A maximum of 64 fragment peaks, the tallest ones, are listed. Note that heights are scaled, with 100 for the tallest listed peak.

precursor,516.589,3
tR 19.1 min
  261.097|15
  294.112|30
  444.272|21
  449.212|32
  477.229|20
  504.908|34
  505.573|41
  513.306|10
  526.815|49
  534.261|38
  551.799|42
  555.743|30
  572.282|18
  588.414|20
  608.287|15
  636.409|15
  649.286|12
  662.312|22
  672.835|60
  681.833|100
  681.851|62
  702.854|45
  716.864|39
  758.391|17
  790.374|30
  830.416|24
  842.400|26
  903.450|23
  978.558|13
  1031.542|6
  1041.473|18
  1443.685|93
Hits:
1) NAEMAKLQEEASAR (0.99)
Mods: none
Formula: C62H106N20O24S
Calculated mass: 1546.7410 Da
Bond coverage: 7 of 13
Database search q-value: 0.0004
Organism: Chlamydomonas reinhardtii
Precursor neutral mass: 1546.745 Da
Residues the ladder does not order: N1-A2, E3-M4, E9-A11, S12-R14
Identified fragments: 551.799 -> y10++; 608.287 -> b11++; 662.312 -> y6; 672.835 -> y12-H2O++; 681.833 -> y12++; 758.391 -> b7; 790.374 -> y7; 903.450 -> y8; 1031.542 -> y9

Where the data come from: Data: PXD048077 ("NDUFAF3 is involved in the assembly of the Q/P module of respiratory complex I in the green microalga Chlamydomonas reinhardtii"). This one is from Chlamydomonas reinhardtii. Sample conditions: material: purified mitochondria; extract: immunoprecipitation eluate. The protease here was trypsin. Spectra from Q Exactive.